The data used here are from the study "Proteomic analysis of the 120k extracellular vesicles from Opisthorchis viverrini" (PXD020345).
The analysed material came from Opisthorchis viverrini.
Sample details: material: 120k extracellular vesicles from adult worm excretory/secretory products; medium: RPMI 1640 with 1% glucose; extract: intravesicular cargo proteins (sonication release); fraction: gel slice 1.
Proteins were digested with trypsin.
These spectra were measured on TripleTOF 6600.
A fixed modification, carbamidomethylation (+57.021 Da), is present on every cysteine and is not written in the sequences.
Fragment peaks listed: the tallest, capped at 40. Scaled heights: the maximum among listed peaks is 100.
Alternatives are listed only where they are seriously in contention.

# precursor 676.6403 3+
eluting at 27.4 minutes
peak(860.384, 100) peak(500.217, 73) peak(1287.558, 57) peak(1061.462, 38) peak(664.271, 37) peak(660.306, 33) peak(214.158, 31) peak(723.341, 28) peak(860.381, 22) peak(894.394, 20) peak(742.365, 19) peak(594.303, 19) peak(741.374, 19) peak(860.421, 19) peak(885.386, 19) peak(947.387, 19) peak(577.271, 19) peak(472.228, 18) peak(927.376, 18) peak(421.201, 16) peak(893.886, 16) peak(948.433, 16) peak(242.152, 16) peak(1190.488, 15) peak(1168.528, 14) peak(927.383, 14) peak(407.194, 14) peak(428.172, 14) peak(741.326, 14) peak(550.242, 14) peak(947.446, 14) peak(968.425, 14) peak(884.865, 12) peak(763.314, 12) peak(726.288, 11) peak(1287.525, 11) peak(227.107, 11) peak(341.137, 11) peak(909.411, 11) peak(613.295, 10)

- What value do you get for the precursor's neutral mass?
  Applying (m/z − 1.00728) × 3 yields 2026.899 Da.

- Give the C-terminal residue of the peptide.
  Arginine, i.e. R.

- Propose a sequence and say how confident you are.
  QLPSWEPENSPVNEMDR - firm, 99%

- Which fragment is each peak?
  860.384 y7; 500.217 internal-PSWE; 1287.558 y11; 1061.462 y9; 664.271 y5; 214.158 a2; 723.341 b6-H2O; 894.394 y15++ 13C; 594.303 b5-H2O; 741.374 b6; 885.386 y15-NH3++; 421.201 y3; 893.886 y15++; 242.152 b2; 1190.488 y10; 1168.528 b10; 428.172 internal-PENS; 550.242 y4; 947.446 y8; 884.865 y15-H2O++; 763.314 y6; 227.107 internal-EP

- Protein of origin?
  C2 domain-containing protein (T265_03596, A0A074ZR69), residues 738 to 754; it is shared, with other genes numbering 1.

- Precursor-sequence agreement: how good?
  The computed m/z is 676.6424; the error is therefore -3.1 ppm.

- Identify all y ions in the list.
  y3, y4, y5, y6, y7, y8, y9, y10, y11 and y15.